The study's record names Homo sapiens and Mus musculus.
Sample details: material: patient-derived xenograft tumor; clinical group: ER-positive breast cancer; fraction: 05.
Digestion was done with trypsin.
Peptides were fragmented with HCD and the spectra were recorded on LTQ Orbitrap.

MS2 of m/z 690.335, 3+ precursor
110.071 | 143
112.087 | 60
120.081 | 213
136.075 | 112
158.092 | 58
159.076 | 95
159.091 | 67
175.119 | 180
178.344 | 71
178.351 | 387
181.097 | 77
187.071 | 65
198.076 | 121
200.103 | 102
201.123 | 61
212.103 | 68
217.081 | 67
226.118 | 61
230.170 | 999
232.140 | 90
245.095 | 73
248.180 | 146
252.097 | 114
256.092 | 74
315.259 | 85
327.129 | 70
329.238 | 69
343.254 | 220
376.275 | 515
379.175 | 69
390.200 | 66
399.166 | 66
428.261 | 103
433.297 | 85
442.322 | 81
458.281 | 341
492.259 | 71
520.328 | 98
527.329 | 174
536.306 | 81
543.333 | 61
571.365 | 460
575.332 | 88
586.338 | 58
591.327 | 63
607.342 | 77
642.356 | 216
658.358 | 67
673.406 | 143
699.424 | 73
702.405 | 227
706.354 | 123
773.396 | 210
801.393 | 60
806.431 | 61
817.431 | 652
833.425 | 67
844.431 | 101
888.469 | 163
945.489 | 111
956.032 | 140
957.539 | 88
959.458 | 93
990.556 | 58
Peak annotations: y1+ +R at 175.119; y2+ +G at 232.140; y3+ +M[Oxidation] at 379.175; y4+ +L at 492.259; y5+ +V at 591.327; y6+ +D at 706.354; b1+ +[TMT6plex]-L at 343.254; b2+ +D at 458.281; b3+ +L at 571.365; b4+ +M at 702.405; b5+ +D at 817.431; b6+ +A at 888.469; b7+ +G at 945.489; y1-NH3+ at 158.092; y4-CH4SO+ at 428.261; y5-CH4SO+ at 527.329; y6-CH4SO+ at 642.356; y7-CH4SO+ at 773.396; y8-CH4SO+ at 844.431; y9-CH4SO+ at 959.458; a1+ at 315.259; R-NH3 immonium at 112.087; tag ion at 230.170
Proposed peptides:
* [TMT6plex]-LDLMDAGTDAMDVLM[Oxidation]GR | 0.99
PTMs: a TMT 6/10/11-plex tag on the N-terminus and oxidation on M15
Molecular formula: C82[13C]4H146N21[15N]O30S3
Calculated mass: 2067.9842 Da
Share of listed intensity explained: 53%
Bonds covered: 13 of 16
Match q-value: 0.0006
Measured neutral mass: 2067.983 Da
Order not fixed by the main ion series: T8-M11